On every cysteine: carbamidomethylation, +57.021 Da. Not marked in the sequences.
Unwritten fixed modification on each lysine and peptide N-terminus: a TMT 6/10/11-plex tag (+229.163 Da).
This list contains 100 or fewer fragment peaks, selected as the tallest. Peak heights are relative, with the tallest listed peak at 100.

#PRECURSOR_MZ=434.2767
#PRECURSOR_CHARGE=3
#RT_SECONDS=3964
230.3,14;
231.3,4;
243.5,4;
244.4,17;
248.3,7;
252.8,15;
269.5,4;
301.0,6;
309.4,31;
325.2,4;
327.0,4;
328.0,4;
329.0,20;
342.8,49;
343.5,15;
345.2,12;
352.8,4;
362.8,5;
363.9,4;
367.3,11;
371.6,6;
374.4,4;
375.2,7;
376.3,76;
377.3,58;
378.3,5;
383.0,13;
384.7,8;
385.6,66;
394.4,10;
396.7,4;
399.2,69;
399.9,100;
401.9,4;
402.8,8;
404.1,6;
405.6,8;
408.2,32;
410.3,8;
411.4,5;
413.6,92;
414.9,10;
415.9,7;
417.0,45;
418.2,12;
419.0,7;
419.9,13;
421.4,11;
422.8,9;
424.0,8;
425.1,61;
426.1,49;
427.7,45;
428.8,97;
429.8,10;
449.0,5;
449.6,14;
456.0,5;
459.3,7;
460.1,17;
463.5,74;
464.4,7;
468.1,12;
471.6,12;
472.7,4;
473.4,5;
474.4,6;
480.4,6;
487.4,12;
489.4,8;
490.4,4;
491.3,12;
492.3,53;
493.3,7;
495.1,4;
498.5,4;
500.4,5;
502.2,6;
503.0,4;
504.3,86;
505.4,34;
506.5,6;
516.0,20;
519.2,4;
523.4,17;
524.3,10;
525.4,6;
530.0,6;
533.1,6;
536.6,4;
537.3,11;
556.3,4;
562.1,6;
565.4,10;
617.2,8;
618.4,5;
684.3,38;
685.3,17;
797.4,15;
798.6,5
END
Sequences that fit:
1. HLGFLQK - 98%
Molecular formula: C56[13C]8H103N13[15N]2O13
Monoisotopic mass: 1299.8069 Da
Share of listed intensity explained: 30%
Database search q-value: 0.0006
Taxon: Mus musculus
Observed mass: 1299.808 Da
Assigned peaks: 252.8 y2++, 342.8 b4++, 367.3 b1, 376.3 y1, 383.0 y4++, 399.2 b5++, 463.5 b6++, 468.1 y6++, 480.4 b2, 504.3 y2, 505.4 y2 isotope, 537.3 b3, 617.2 y3, 684.3 b4, 685.3 b4 isotope, 797.4 b5, 798.6 b5 isotope

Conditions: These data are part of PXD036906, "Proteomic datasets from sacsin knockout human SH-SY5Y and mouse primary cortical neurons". Organism: Mus musculus. Digested with trypsin. Fragmentation mode: CID. Fragment masses are of low resolution, good to about 0.5 m/z.